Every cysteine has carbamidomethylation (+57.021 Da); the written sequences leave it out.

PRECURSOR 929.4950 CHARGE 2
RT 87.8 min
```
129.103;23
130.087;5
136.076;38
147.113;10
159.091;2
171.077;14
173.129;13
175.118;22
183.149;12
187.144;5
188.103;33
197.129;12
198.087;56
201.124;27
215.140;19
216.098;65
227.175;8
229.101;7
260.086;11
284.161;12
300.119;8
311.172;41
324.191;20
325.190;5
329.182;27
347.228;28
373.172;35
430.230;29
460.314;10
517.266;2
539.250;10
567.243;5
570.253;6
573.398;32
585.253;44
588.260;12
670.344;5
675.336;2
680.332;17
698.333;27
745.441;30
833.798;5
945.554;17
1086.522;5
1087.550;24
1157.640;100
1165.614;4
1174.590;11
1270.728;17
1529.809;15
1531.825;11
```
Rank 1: NTISGDIPDSIGDLISLK
Estimated confidence: 99%
Mass error: +1.3 ppm; Explained intensity: 71%; Cleavages seen: 10 of 17
Annotated peaks:
129.103  y1-H2O
130.087  y1-NH3
147.113  y1
173.129  internal IS-CO
187.144  internal TI-CO
188.103  a2
197.129  internal TI-H2O
198.087  b2-H2O
201.124  internal IS
215.140  internal TI
216.098  b2
227.175  internal LI
260.086  internal SGD
300.119  internal PDS
311.172  b3-H2O
329.182  b3
347.228  y3
373.172  internal ISGD
460.314  y4
570.253  b6-H2O
573.398  y5
585.253  internal PDSIGD
588.260  b6
745.441  y7
945.554  y9
1157.640  y11
1270.728  y12
1529.809  y15

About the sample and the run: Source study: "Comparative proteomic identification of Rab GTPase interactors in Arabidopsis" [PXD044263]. Sample from Arabidopsis thaliana. Digest: trypsin. Instrument: Q Exactive.